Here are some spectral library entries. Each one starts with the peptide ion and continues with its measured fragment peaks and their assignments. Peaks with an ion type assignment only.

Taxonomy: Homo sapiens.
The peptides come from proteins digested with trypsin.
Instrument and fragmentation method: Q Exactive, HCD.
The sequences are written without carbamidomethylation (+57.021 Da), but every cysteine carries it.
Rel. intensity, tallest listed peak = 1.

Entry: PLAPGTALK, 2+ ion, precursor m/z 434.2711
pk 127.087 0.017 "PG-CO internal"
pk 129.103 0.177 "y1-H2O"
pk 130.087 0.097 "y1-NH3"
pk 141.103 0.027 "AP-CO internal"
pk 145.098 0.030 "TA-CO internal"
pk 147.113 0.159 "y1"
pk 155.082 0.049 "PG internal"
pk 157.134 0.019 "LA-CO internal"
pk 169.098 0.026 "AP internal"
pk 173.093 0.036 "TA internal"
pk 183.150 1.000 "a2"
pk 185.129 0.017 "LA internal"
pk 211.145 0.627 "b2"
pk 212.104 0.021 "GTA-H2O internal"
pk 230.114 0.012 "GTA internal"
pk 238.119 0.065 "PGT-H2O internal"
pk 242.187 0.016 "y2-H2O"
pk 256.130 0.080 "PGT internal"
pk 260.197 0.069 "y2"
pk 282.182 0.192 "b3"
pk 293.682 0.062 "y6(2+)"
pk 327.167 0.233 "APGT internal"
pk 331.235 0.056 "y3"
pk 343.199 0.016 "GTAL internal"
pk 414.273 0.010 "y4-H2O"
pk 432.284 0.040 "y4"
pk 440.252 0.131 "PGTAL internal"
pk 489.307 0.060 "y5"
pk 519.298 0.027 "b6-H2O"
pk 537.308 0.020 "b6"
pk 568.351 0.062 "y6-H2O"
pk 580.347 0.018 "a7"
pk 586.358 0.707 "y6"
pk 590.333 0.015 "b7-H2O"
pk 608.343 0.029 "b7"
pk 639.385 0.083 "y7-H2O"
pk 657.396 0.613 "y7"
pk 770.479 0.205 "y8"
Assignment confidence: secure

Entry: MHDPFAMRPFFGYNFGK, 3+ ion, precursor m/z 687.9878
pk 110.072 0.263 "imm. H"
pk 120.081 0.270 "imm. F"
pk 129.103 0.184 "y1-H2O"
pk 130.087 0.100 "y1-NH3"
pk 136.076 0.112 "imm. Y"
pk 147.113 0.139 "y1"
pk 185.092 0.028 "DP-CO internal"
pk 186.124 0.084 "y2-H2O"
pk 187.108 0.025 "y2-NH3"
pk 204.135 0.344 "y2"
pk 213.087 0.027 "DP internal"
pk 217.134 0.088 "PF-CO internal"
pk 225.097 0.014 "HD-CO internal"
pk 234.124 0.022 "NF-CO internal"
pk 241.112 0.190 "a2"
pk 245.129 0.062 "PF internal"
pk 253.093 0.448 "HD internal"
pk 262.119 0.020 "NF internal"
pk 269.107 1.000 "b2"
pk 278.114 0.017 "YN internal"
pk 316.166 0.043 "PFA internal"
pk 335.135 0.014 "GYN internal"
pk 351.203 0.209 "y3"
pk 360.156 0.034 "DPF internal"
pk 366.124 0.109 "b3-H2O"
pk 384.134 0.465 "b3"
pk 431.193 0.034 "DPFA internal"
pk 448.220 0.034 "y4-NH3"
pk 465.246 0.071 "y4"
pk 603.308 0.072 "PFAMR internal"
pk 644.308 0.049 "y16(3+)"
pk 644.642 0.070 "y16(3+) iso1"
pk 682.331 0.014 "y11(2+)"
pk 685.332 0.039 "y6"
pk 831.407 0.048 "y14-NH3(2+)"
pk 839.916 0.392 "y14(2+)"
pk 840.417 0.440 "y14(2+) iso1"
pk 856.381 0.013 "b14(2+)"
pk 888.923 0.016 "y15-NH3(2+)"
pk 897.430 0.089 "y15(2+)"
pk 897.930 0.120 "y15(2+) iso1"
pk 1076.523 0.051 "y9"
pk 1363.665 0.013 "y11"
pk 1417.671 0.013 "y12-NH3"
pk 1434.697 0.021 "y12"
pk 1678.822 0.013 "y14"
Assignment confidence: secure

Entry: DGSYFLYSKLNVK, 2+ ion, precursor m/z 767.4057
pk 120.082 0.504 "imm. F"
pk 129.103 0.295 "y1-H2O"
pk 130.087 0.146 "y1-NH3"
pk 136.076 1.000 "imm. Y"
pk 147.114 0.286 "y1"
pk 173.057 0.100 "b2"
pk 216.135 0.057 "SK internal"
pk 223.108 0.069 "SY-CO internal"
pk 228.135 0.150 "LN internal"
pk 232.094 0.080 "a3"
pk 233.166 0.070 "FL-CO internal"
pk 242.078 0.149 "b3-H2O"
pk 246.182 0.091 "y2"
pk 251.104 0.058 "SY internal"
pk 260.089 0.372 "b3"
pk 261.160 0.064 "FL internal"
pk 283.144 0.135 "YF-CO internal"
pk 290.116 0.053 "GSY-H2O internal"
pk 308.125 0.051 "GSY internal"
pk 311.140 0.107 "YF internal"
pk 327.204 0.038 "LNV internal"
pk 360.226 0.132 "y3"
pk 379.201 0.047 "YSK internal"
pk 395.155 0.094 "a4"
pk 405.142 0.253 "b4-H2O"
pk 423.151 0.104 "b4"
pk 424.226 0.057 "YFL internal"
pk 473.310 0.148 "y4"
pk 492.283 0.037 "LYSK internal"
pk 542.228 0.082 "a5"
pk 552.209 0.088 "b5-H2O"
pk 556.332 0.105 "y9(2+)"
pk 570.222 0.136 "b5"
pk 601.406 0.100 "y5"
pk 637.865 0.103 "y10(2+)"
pk 665.296 0.047 "b6-H2O"
pk 681.384 0.049 "y11(2+)"
pk 683.308 0.051 "b6"
pk 688.441 0.319 "y6"
pk 709.896 0.048 "y12(2+)"
pk 851.503 0.575 "y7"
pk 964.589 0.507 "y8"
pk 1111.656 0.349 "y9"
pk 1274.725 0.051 "y10"
pk 1288.616 0.066 "b11"
Assignment confidence: secure